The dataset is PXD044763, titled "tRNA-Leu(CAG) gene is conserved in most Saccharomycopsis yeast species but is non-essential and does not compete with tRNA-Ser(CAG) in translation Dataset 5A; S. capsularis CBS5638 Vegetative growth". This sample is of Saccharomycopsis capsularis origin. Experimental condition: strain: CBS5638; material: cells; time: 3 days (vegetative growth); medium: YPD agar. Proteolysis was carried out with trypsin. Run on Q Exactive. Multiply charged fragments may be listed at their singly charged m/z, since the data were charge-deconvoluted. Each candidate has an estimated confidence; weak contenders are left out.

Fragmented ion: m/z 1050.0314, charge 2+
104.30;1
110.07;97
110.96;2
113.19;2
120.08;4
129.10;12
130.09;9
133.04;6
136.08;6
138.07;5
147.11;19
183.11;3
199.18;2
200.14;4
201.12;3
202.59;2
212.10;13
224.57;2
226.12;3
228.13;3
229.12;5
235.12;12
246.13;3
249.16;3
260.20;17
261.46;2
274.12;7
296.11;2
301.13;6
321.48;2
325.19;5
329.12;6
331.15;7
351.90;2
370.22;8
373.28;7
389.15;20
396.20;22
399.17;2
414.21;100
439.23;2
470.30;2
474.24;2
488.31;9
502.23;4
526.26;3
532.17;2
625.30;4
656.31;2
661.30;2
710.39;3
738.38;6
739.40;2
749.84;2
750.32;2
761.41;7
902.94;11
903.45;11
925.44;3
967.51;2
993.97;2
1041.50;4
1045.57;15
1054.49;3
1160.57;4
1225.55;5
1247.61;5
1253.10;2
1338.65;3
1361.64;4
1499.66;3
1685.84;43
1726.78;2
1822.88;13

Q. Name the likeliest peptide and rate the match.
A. IYHPNINSN(+0.98)GNIC(+57.02)LDILK - near certain

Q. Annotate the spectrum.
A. 147.11 y1, 260.20 y2, 373.28 y3, 488.31 y4, 761.41 y6, 1045.57 y9, 1160.57 y10, 1247.61 y11, 1361.64 y12, 1685.84 y15, 1822.88 y16, 414.21 b3, 625.30 b5, 738.38 b6, 1054.49 b9, 1225.55 b11, 1338.65 b12, 749.84 b13(2+), 1726.78 b15, 129.10 y1-H2O, 130.09 y1-NH3, 470.30 y4-H2O, 902.94 y16-H2O(2+), 903.45 y16-NH3(2+), 396.20 b3-H2O, 661.30 b12-NH3(2+), 249.16 a2, 710.39 a6, 1041.50 precursor-NH3(2+), 200.14 NI-CO internal, 201.12 LD-CO internal, 212.10 PN internal, 228.13 NI internal, 229.12 LD internal, 235.12 HP internal, 246.13 IC(+57.02)-CO internal, 274.12 IC(+57.02) internal, 301.13 YH internal, 325.19 PNI internal, 389.15 C(+57.02)LD internal, 439.23 PNIN internal, 502.23 IC(+57.02)LD internal, 110.07 imm H, 133.04 imm C(cam), 136.08 imm Y

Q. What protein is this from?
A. E2 ubiquitin-conjugating enzyme (DASC09_005700, A0AAV5QFR2, Saccharomycopsis crataegensis), residues 74 to 91.

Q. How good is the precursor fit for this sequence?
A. The calculated m/z equals 1050.0331; accordingly, the error equals -1.7 ppm.

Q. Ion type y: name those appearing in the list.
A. y1, y2, y3, y4, y6, y9, y10, y11, y12, y15 and y16.

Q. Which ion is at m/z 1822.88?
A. At m/z 1822.88 the ion is y16, which denotes the last 16 residues (HPNINSNGNICLDILK), charge 1+.